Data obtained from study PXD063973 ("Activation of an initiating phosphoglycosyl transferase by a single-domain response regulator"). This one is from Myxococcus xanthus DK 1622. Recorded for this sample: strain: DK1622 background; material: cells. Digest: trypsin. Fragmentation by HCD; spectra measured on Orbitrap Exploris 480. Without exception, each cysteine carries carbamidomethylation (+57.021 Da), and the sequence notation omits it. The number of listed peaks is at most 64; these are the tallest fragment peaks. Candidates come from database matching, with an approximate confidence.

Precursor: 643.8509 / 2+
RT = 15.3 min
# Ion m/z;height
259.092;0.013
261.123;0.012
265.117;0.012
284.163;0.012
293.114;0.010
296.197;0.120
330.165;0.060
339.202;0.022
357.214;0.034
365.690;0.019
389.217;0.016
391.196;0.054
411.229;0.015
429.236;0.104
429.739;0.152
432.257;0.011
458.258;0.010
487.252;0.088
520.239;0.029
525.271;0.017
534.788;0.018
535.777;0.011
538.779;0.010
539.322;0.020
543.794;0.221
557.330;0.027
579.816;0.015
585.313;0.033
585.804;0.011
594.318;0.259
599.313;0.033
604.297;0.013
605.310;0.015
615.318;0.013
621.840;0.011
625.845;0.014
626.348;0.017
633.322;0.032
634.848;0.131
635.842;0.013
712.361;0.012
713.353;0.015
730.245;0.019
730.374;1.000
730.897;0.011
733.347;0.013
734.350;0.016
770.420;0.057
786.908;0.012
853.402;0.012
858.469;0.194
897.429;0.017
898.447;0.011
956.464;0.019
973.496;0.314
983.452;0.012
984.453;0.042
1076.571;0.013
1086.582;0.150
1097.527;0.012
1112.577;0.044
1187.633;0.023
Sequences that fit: {"VTIDKPLETDR": "99%"}
Molecular formula: C55H95N15O20
Theoretical neutral mass: 1285.6878 Da
Error: -0.4 ppm
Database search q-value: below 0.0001
From protein: DNA topoisomerase (ATP-hydrolyzing) (MXAN_2483, Q1D9H0)
Residues: 604-614
Species: Myxococcus xanthus
Precursor neutral mass: 1285.687 Da
Peaks accounted for: b3-H2O at 296.197, int. TID at 330.165, int. IDK at 357.214, y6++ at 365.690, y3 at 391.196, b4-H2O at 411.229, b4 at 429.236, y7++ at 429.739, int. TIDK at 458.258, y8++ at 487.252, y4 at 520.239, y9-H2O++ at 534.788, b5-H2O at 539.322, y9++ at 543.794, b5 at 557.330, y10-H2O++ at 585.313, y10-NH3++ at 585.804, y10++ at 594.318, y5 at 633.322, precursor-H2O++ at 634.848, y6-H2O at 712.361, y6-NH3 at 713.353, y6 at 730.374, y7 at 858.469, y8-NH3 at 956.464, y8 at 973.496, y9 at 1086.582, b10 at 1112.577, y10 at 1187.633